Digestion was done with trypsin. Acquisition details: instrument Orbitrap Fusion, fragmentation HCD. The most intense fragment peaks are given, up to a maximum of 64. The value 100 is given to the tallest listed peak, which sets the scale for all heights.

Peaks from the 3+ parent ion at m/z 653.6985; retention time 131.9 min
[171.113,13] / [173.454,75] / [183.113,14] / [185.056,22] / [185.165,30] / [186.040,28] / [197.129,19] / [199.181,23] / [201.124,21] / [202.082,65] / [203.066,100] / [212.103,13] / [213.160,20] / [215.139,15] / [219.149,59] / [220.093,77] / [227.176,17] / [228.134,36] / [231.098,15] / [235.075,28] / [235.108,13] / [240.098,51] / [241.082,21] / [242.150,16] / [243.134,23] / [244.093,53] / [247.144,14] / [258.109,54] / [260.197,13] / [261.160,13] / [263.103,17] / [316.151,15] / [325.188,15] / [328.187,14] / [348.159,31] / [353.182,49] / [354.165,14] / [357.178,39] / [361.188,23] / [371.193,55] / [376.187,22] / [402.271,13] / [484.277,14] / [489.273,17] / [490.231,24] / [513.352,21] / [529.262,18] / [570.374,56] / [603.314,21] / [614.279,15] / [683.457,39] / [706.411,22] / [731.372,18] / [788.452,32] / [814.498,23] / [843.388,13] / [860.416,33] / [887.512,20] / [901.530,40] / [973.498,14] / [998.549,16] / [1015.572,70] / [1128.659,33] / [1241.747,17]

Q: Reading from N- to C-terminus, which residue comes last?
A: Lysine [K].

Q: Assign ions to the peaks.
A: 513.352: y4 | 570.374: y5 | 683.457: y6 | 814.498: y7 | 901.530: y8 | 1015.572: y9 | 1128.659: y10 | 1241.747: y11 | 258.109: b2 | 371.193: b3 | 484.277: b4 | 998.549: y9-NH3 | 240.098: b2-H2O | 241.082: b2-NH3 | 353.182: b3-H2O | 354.165: b3-NH3 | 348.159: internal LSM[Oxidation]

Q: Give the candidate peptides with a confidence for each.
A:
1. EQLLSM[Oxidation]LLNSMLGPIRK, 0.99

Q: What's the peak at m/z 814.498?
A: m/z 814.498 is assigned as y7, that is, the last 7 residues (MLGPIRK), charge 1+.

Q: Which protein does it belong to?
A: Large ribosomal subunit protein uL10 (rplJ, Q8RHI4), residues 137 to 153.